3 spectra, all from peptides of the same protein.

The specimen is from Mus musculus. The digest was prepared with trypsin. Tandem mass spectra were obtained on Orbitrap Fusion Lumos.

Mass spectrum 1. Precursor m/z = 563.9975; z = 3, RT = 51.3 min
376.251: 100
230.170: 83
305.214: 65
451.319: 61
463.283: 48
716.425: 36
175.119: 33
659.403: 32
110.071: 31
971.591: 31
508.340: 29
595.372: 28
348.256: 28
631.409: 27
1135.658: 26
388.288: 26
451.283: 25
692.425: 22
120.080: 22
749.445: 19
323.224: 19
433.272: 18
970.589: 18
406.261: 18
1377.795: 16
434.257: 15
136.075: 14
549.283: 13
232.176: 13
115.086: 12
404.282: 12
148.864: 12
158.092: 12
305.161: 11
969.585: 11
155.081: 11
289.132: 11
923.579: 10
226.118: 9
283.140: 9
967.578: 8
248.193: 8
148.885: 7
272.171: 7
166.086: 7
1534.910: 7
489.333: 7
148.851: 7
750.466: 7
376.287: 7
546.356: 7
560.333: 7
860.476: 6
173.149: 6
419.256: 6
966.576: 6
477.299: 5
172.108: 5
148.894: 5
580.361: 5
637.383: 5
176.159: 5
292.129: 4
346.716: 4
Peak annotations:
mz,ion
451.319,y_1
508.340,y_2
595.372,y_3
692.425,y_4
346.716,y_4 2+
749.445,y_5
406.261,b_1
463.283,b_2
560.333,b_3
659.403,b_4
716.425,b_5
860.476,y_6-NH3
631.409,a_4
283.140,internal GPQ
305.214,intact tag
Candidate peptides:
1) (+304.21)-TGPVGPQGPSGK(+304.21) (firm)

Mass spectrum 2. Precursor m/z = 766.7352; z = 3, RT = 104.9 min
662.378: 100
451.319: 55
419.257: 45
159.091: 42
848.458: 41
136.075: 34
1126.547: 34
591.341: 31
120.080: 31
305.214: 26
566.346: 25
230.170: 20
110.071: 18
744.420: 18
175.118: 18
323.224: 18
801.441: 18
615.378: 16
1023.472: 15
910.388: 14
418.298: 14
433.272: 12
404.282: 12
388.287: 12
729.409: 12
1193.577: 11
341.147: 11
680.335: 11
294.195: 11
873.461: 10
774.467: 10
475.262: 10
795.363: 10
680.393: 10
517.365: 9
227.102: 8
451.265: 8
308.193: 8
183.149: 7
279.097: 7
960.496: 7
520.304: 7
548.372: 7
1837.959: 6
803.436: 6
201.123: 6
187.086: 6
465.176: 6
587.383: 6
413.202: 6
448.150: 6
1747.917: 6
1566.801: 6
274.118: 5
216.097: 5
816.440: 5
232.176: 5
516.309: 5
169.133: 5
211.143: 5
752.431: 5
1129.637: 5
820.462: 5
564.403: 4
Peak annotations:
mz,ion
451.319,y_1
566.346,y_2
729.409,y_3
816.440,y_4
873.461,y_5
960.496,y_6
433.272,b_1
520.304,b_2
591.341,b_3
662.378,b_4
848.458,b_5
1126.547,b_7
820.462,a_5
201.123,internal LS
279.097,internal YD
465.176,internal WYD
136.075,immonium Y
159.091,immonium W
305.214,intact tag
Candidate peptides:
1) (+304.21)-QSAAWYDVLSGSYDK(+304.21) (firm)

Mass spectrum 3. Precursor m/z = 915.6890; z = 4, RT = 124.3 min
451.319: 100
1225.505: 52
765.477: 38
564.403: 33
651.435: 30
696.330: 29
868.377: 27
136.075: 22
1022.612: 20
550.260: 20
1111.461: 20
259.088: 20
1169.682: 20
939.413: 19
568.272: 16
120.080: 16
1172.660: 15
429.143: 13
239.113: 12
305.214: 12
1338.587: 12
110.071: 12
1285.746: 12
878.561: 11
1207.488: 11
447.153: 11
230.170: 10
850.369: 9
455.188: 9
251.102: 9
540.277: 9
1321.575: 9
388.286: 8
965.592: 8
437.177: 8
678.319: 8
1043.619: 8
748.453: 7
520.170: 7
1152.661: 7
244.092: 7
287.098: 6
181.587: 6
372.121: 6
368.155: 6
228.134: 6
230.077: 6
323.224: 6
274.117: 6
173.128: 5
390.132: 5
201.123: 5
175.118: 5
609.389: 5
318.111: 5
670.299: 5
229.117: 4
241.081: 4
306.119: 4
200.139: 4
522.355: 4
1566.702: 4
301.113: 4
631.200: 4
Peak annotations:
mz,ion
451.319,y_1
564.403,y_2
651.435,y_3
765.477,y_4
878.561,y_5
965.592,y_6
1022.612,y_7
1169.682,y_8
239.113,b_2
368.155,b_3
455.188,b_4
568.272,b_5
696.330,b_6
868.377,b_8
939.413,b_9
1111.461,b_11
1225.505,b_12
1338.587,b_13
1566.702,b_15
748.453,y_4-NH3
1152.661,y_8-NH3
437.177,b_4-H2O
550.260,b_5-H2O
678.319,b_6-H2O
850.369,b_8-H2O
1207.488,b_12-H2O
540.277,a_5
173.128,internal SI-CO
200.139,internal NI-CO
201.123,internal SI
228.134,internal NI
229.117,internal LD
230.077,internal DN
244.092,internal GDA
251.102,internal YS
287.098,internal GDN
301.113,internal QGD
318.111,internal GME
372.121,internal MEE-H2O
390.132,internal MEE
447.153,internal GMEE
110.071,immonium H
120.080,immonium F
136.075,immonium Y
305.214,intact tag
Candidate peptides:
1) HTESIQGDAGDNILDYSDGMEEIFGSLNSLK(+304.21) (firm)

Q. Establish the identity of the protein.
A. Collagen alpha-1(XI) chain (Col11a1, Q61245).